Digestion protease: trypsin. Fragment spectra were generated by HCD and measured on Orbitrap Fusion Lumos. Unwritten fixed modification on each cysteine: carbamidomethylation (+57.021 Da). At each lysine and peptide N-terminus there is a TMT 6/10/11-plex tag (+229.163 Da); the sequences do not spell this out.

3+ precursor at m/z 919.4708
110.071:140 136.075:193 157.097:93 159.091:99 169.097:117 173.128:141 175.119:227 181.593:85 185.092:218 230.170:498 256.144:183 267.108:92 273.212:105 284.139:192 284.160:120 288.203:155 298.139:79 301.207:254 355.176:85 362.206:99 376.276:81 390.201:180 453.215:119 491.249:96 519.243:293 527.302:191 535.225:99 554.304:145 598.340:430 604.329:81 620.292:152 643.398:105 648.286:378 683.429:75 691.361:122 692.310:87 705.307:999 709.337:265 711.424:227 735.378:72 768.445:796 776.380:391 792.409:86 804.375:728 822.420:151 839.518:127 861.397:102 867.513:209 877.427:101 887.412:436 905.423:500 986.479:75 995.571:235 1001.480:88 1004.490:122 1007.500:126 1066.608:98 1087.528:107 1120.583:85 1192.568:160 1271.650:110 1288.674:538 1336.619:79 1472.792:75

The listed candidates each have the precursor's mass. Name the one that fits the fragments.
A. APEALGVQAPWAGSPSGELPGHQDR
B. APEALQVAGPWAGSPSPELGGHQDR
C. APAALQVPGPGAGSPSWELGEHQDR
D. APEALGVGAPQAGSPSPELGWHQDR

A
Looking at matched b and y ions, we get 14 for A, 8 for B, 2 for C and 8 for D.

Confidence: secure, 99%
Fragment assignments: 110.071 is H immonium | 159.091 is W immonium | 175.119 is y1 | 230.170 is cleaved tag | 273.212 is a1 | 298.139 is int(PEA) | 301.207 is b1 | 355.176 is y6^2 | 527.302 is b3 | 535.225 is int(PGHQD) | 598.340 is b4 | 683.429 is a5 | 692.310 is y6-17 | 709.337 is y6 | 711.424 is b5 | 768.445 is b6 | 822.420 is y7 | 839.518 is a7 | 867.513 is b7 | 995.571 is b8 | 1066.608 is b9 | 1192.568 is y11 | 1336.619 is y13
Further peaks fit a co-eluting peptide: CEEGVTVTTPSM[Oxidation]SGTGSYLALPALTNTHHELR (4+), giving 288.203 is y2 | 519.243 is b2 | 554.304 is y4 | 648.286 is b3 | 691.361 is y5 | 705.307 is b4 | 792.409 is y6 | 804.375 is b5 | 905.423 is b6 | 1004.490 is b7 | 1007.500 is y8 | 1120.583 is y9 | 1288.674 is y11 | 1472.792 is y13